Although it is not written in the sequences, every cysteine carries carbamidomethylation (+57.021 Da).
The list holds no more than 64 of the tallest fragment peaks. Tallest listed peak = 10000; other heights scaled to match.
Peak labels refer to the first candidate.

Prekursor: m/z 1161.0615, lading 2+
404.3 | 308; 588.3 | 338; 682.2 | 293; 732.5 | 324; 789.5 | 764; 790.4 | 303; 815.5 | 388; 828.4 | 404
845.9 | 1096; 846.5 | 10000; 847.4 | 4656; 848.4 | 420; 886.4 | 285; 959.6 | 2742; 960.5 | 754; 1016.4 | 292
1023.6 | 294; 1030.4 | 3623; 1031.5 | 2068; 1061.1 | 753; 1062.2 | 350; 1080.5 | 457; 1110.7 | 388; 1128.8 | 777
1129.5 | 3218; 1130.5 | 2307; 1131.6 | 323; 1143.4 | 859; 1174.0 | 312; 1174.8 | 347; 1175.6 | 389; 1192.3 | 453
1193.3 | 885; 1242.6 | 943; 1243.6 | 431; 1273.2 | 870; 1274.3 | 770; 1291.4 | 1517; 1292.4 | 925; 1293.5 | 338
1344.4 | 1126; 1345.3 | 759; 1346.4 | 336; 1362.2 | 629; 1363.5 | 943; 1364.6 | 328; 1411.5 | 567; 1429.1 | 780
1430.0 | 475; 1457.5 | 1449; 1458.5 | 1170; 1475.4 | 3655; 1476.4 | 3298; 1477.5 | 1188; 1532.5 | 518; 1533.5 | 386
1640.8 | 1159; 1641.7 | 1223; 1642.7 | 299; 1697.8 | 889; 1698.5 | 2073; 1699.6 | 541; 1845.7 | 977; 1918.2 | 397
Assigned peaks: y(4) (404.3), y(6) (588.3), y(9) (789.5), y(10) (846.5), y(11) (959.6), y(12) (1030.4), y(13) (1129.5), y(14) (1242.6), y(17) (1640.8), y(18) (1697.8), b(10) (1192.3), b(11) (1291.4), b(13) (1475.4), b(14) (1532.5), y(10)-18 (828.4), b(12)-18 (1344.4), b(13)-18 (1457.5), y(9) 13C (790.4), y(10) 13C (847.4), y(11) 13C (960.5), y(12) 13C (1031.5), y(13) 13C (1130.5), y(14) 13C (1243.6), b(11) 13C (1292.4), b(12)-18 13C (1345.3), b(13)-18 13C (1458.5), b(13) 13C (1476.4), b(14) 13C (1533.5), y(17) 13C (1641.7)
Candidate: EM[+15.9949]AEFGPDWIVAIGGGSALDAAK
Reliability: firm
Monoisotopic mass: 2320.1045 Da; Cleavages seen: 10 of 22; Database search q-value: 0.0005; Residues the ladder does not order: E1-F5, P7-W9, G15-S17, A18-L19, D20-K23

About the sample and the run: Species in the dataset: Acetobacterium wieringae and Anaerotignum neopropionicum DSM 3847. Sample conditions: strain: Acetobacterium wieringae strain JM + Anaerotignum neopropionicum DSM 3847; material: cell pellet; treatment: carbon monoxide with 20 mM acetate; medium: basal medium with 1 mM formate, 0.1 g/L yeast extract, 20 mM acetate, CO/N2/CO2 (50:30:20) headspace; time: day 15; extract: SDS lysate, in-gel trypsin digest; fraction: gel slice 3. The protease here was trypsin. Spectra were recorded on LTQ Orbitrap using CID fragmentation. Fragment masses are of low resolution, good to about 0.5 m/z.